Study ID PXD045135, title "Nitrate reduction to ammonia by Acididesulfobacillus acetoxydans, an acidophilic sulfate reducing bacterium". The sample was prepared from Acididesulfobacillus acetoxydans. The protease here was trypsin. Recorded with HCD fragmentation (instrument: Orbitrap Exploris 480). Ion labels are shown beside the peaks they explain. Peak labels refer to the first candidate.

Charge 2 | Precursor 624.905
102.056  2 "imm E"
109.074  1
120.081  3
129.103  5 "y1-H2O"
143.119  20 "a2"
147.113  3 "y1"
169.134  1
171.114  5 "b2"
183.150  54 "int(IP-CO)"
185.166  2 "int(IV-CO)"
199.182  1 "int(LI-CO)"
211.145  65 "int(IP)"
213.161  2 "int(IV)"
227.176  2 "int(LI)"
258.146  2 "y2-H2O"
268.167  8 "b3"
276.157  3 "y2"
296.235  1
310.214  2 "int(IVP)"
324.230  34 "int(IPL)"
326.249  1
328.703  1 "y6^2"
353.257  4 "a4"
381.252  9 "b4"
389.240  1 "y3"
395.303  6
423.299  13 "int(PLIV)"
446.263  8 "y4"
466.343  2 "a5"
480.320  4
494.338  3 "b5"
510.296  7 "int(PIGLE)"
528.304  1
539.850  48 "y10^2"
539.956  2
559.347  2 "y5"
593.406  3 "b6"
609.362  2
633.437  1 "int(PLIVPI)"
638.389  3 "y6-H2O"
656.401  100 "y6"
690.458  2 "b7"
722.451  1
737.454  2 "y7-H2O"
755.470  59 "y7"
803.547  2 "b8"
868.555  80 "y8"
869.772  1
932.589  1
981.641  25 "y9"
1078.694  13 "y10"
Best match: GIPLIVPIGLEK 99%
Modified residues: none
Intensity explained: 96%
Bond coverage: 10 of 11
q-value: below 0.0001
Precursor neutral mass: 1247.795 Da
Residues the ladder does not order: G1-I2